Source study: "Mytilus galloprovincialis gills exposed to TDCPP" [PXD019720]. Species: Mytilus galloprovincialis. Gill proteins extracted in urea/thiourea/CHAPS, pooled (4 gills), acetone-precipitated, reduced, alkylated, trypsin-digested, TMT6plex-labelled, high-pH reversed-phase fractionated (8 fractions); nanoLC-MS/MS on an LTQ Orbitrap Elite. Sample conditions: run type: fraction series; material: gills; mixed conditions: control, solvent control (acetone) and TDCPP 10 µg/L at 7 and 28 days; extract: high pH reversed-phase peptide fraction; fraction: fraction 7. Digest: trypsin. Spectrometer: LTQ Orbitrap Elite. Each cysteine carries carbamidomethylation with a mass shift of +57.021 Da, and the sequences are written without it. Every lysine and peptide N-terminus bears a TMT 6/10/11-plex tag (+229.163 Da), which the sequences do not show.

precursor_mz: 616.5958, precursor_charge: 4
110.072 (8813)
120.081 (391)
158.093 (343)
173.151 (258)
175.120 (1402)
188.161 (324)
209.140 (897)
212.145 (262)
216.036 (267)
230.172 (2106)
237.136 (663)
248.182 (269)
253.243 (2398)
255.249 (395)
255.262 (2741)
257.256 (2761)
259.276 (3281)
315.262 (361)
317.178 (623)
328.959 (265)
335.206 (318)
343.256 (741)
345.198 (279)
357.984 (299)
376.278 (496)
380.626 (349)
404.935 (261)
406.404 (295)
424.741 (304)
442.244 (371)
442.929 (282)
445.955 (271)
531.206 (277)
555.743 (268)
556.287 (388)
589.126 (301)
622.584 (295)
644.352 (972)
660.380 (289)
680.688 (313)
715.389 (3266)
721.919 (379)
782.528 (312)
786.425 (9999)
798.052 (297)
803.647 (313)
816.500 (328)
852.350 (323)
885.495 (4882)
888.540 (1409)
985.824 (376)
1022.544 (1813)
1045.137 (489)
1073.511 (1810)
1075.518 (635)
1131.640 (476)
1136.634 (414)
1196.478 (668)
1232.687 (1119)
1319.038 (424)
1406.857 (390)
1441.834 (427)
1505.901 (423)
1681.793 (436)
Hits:
1) DKNWQTPLHVAAANNAVR, 0.99
PTMs: only the fixed ones
Formula: C103[13C]8H177N31[15N]2O30
Share of listed intensity explained: 57%
Protein match: Serine/threonine-protein phosphatase 6 regulatory ankyrin repeat subunit A (MGAL_10B079087, A0A8B6F7G8)
Protein's organism: Mytilus galloprovincialis
Observed mass: 2462.354 Da
Residues the ladder does not order: K2-N3, W4-T6, P7-L8, A13-V17
Assigned peaks: 110.07 imm H, 158.09 y(1)-NH3, 175.12 y(1), 209.14 internal HV-CO, 230.17 intact tag, 237.14 internal HV, 345.20 b(1), 442.24 y(4)-NH3, 556.29 y(5)-NH3, 644.35 y(6), 715.39 y(7), 786.43 y(8), 816.50 b(3), 885.50 y(9), 1022.54 y(10), 1136.63 b(17)-NH3²⁺, 1232.69 y(12), 1441.83 b(8)